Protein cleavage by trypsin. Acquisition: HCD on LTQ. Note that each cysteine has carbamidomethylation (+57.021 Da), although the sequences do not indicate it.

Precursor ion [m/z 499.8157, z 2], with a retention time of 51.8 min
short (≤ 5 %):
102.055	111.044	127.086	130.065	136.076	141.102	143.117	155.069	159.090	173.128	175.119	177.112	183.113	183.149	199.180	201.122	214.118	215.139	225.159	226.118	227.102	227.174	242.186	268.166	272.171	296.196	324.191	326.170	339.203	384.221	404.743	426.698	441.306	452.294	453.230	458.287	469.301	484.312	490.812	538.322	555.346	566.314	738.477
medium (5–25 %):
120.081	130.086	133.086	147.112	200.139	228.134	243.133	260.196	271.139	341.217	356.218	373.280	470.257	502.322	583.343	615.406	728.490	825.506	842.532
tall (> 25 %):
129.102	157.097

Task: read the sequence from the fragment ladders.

The neutral mass is 997.617 Da for the 2+ precursor at m/z 499.8157.

Reading the y ions from the C-terminus, with water plus a proton (19.018) as the start:
y1 147.112: +128.094 = K
y2 260.196: +113.084 = L/I
y3 373.280: +113.084 = L/I
y4 502.322: +129.042 = E
y5 615.406: +113.084 = L/I
y6 728.490: +113.084 = L/I
y7 842.532: +114.042 = N
Final y -> MH+: 156.09 = a gap that fits R, or G + V (order open)

The b series goes from the N-terminus, and its starting value is a proton (1.007):
b? 157.097: +156.090 = a gap that fits R, or G + V (order open)
b? 271.139: +114.042 = N
b? 384.221: +113.082 = L/I

These steps get as far as [156.090 Da]NLLELLK, leaving the gaps open. Read L as L or I.

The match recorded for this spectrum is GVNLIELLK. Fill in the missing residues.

156.090 Da is GV, whose residues add up to 156.090.
Peptide mass: 997.617 Da (calculated).

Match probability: 0.99
Assignments: 102.055 immonium E, 129.102 a2, 130.086 y1-NH3, 147.112 y1, 157.097 b2, 199.180 internal LI-CO, 200.139 internal NL-CO, 214.118 internal VN, 215.139 internal IE-CO, 227.174 internal LI, 228.134 internal NL, 242.186 y2-H2O, 243.133 internal IE, 260.196 y2, 271.139 b3, 341.217 internal NLI, 356.218 internal LIE, 373.280 y3, 384.221 b4, 469.301 internal LIEL, 470.257 internal NLIE, 484.312 y4-H2O, 490.812 parent-H2O++, 502.322 y4, 615.406 y5, 728.490 y6, 825.506 y7-NH3, 842.532 y7